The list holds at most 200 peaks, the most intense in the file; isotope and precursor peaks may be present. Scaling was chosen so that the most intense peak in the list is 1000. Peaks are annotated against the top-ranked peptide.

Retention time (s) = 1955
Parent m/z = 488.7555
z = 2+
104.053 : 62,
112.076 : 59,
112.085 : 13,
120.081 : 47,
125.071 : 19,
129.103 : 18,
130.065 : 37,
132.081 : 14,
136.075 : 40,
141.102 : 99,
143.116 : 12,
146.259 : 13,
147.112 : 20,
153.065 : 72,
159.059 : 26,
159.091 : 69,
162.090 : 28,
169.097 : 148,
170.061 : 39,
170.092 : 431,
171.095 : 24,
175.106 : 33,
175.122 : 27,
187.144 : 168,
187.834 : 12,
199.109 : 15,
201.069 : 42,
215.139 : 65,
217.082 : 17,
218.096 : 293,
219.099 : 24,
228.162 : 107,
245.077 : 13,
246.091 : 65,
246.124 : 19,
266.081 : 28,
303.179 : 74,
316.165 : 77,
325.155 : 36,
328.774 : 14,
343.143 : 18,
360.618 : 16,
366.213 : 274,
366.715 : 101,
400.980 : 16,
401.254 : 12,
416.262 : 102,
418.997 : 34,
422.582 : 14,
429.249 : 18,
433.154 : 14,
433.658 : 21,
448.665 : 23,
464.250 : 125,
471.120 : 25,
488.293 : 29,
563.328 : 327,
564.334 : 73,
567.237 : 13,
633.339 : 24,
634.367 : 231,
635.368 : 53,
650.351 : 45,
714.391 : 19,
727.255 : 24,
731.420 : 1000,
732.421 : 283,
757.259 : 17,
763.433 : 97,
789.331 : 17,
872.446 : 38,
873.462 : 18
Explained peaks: 175.122 [y_1 +R]; 303.179 [y_3 +AG]; 416.262 [y_4 +L]; 563.328 [y_5 +F]; 634.367 [y_6 +A]; 731.420 [y_7 +P]; 366.213 [y_7++]; 246.091 [b_2 +NM]; 343.143 [b_3 +P]; 714.391 [y_7-NH3]; 218.096 [a_2]; 141.102 [int PA-CO]; 169.097 [int PA]; 316.165 [int PAF]; 429.249 [int PAFL]; 104.053 [imm M]; 120.081 [imm F]; 219.099 [a_2 iso1]; 366.715 [y_7++ iso1]; 564.334 [y_5 iso1]; 635.368 [y_6 iso1]; 732.421 [y_7 iso1]
Rank 1: NMPAFLAGR (prob. 99%)
Elemental formula: C43H69N13O11S
Intensity explained: 62%
Measured neutral mass: 975.496 Da
Residues whose order the peaks leave open: N1-M2, A7-G8

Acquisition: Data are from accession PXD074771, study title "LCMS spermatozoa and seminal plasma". This sample is of Equus caballus origin. Recorded for this sample: material: spermatozoa (semen pellet). Proteins were proteolysed with trypsin. Peptides were fragmented with HCD and the spectra were recorded on Q Exactive HF.